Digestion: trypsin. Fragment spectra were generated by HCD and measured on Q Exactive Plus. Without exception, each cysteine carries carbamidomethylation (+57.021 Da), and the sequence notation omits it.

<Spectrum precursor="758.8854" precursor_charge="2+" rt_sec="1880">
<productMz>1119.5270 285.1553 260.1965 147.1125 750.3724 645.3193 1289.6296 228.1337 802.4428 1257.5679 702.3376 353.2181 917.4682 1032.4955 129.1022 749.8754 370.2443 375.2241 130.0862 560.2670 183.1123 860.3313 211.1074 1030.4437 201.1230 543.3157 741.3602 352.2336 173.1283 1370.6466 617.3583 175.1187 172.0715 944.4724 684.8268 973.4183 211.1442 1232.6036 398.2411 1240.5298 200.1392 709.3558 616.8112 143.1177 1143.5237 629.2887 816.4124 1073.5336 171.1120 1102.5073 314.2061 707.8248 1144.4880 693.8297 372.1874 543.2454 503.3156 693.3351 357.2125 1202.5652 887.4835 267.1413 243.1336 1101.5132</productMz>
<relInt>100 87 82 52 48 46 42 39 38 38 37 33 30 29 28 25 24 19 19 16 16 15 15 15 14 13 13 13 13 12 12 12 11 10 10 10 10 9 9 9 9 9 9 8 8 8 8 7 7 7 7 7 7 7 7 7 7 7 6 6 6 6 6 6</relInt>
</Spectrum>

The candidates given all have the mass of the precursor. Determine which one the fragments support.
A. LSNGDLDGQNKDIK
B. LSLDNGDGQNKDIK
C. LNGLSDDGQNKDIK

It is C, LNGLSDDGQNKDIK.

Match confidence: 0.99
Assigned peaks: 147.11 = y1+, 260.20 = y2+, 375.22 = y3+, 503.32 = y4+, 617.36 = y5+, 802.44 = y7+, 917.47 = y8+, 1032.50 = y9+, 1119.53 = y10+, 560.27 = y10++, 1232.60 = y11+, 616.81 = y11++, 1289.63 = y12+, 645.32 = y12++, 702.34 = y13++, 228.13 = b2+, 285.16 = b3+, 398.24 = b4+, 1257.57 = b12+, 629.29 = b12++, 1370.65 = b13+, 129.10 = y1-H2O+, 130.09 = y1-NH3+, 357.21 = y3-H2O+, 1101.51 = y10-H2O+, 1102.51 = y10-NH3+, 693.34 = y13-H2O++, 693.83 = y13-NH3++, 211.11 = b2-NH3+, 267.14 = b3-H2O+, 200.14 = a2+, 370.24 = a4+, 749.88 = prec-H2O++, 750.37 = prec-NH3++, 143.12 = internal GL-CO, 171.11 = internal GL, 172.07 = internal NG, 173.13 = internal LS-CO, 183.11 = internal LS-H2O, 201.12 = internal LS, 372.19 = internal NGLS